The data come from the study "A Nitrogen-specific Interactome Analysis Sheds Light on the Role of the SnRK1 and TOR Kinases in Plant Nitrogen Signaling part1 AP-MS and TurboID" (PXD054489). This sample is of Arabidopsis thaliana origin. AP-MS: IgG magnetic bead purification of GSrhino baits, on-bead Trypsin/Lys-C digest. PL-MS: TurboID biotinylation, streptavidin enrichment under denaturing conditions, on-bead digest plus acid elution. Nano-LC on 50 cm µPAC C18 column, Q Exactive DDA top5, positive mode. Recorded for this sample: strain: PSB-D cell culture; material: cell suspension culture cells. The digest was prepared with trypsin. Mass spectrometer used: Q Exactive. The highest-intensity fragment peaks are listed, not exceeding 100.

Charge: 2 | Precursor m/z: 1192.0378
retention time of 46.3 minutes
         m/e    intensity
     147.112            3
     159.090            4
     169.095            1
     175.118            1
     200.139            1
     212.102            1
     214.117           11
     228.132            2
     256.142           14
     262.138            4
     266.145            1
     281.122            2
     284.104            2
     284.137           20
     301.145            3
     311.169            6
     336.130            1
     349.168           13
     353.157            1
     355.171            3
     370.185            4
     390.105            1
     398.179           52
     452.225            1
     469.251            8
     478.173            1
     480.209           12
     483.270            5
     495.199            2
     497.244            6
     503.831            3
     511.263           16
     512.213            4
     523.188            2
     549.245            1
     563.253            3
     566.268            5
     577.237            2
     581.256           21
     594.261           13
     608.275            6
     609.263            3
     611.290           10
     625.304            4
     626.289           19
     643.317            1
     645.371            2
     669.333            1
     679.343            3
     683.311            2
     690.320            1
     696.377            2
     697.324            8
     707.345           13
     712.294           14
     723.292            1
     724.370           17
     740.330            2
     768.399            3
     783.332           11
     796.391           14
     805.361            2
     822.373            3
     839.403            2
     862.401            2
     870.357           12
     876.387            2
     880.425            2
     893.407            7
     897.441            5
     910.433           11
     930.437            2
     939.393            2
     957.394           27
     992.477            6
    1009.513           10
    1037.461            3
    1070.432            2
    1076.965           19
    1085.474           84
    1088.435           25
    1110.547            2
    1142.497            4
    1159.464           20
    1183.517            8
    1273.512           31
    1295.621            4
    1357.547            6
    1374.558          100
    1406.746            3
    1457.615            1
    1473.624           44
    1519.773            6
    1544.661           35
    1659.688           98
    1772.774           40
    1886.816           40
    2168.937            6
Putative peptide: VNPWNIDAVTNAMSSAMTMSDK (99%)
PTMs: none; Formula: C99H159N27O35S3; Monoisotopic mass: 2382.0654 Da; Mass error: -1.8 ppm; Share of listed intensity explained: 86%; Bonds covered: 21 of 21; Measured neutral mass: 2382.061 Da; Residues the ladder does not order: none
Annotation:
y1	147.112
imm. W	159.090
internal-NI-CO	200.139
internal-NP	212.102
b2	214.117
internal-NI	228.132
internal-PW-CO	256.142
y2	262.138
internal-PW	284.137
b3	311.169
y3	349.168
internal-NPW	398.179
a4	469.251
y4	480.209
b4	497.244
internal-PWNI	511.263
y5	581.256
b5-NH3	594.261
b5	611.290
internal-PWNID	626.289
a6	696.377
internal-PWNIDA	697.324
b6-NH3	707.345
y6	712.294
b6	724.370
y7	783.332
b7-NH3	822.373
b7	839.403
y8	870.357
b8-NH3	893.407
b8	910.433
y9	957.394
b9-NH3	992.477
y10-H2O	1070.432
y20-NH3++	1076.965
y20++	1085.474
y10	1088.435
b10	1110.547
y21++	1142.497
y11	1159.464
precursor-NH3++	1183.517
y12	1273.512
b12	1295.621
y13	1374.558
y14	1473.624
y15	1544.661
y16	1659.688
y17	1772.774
y18	1886.816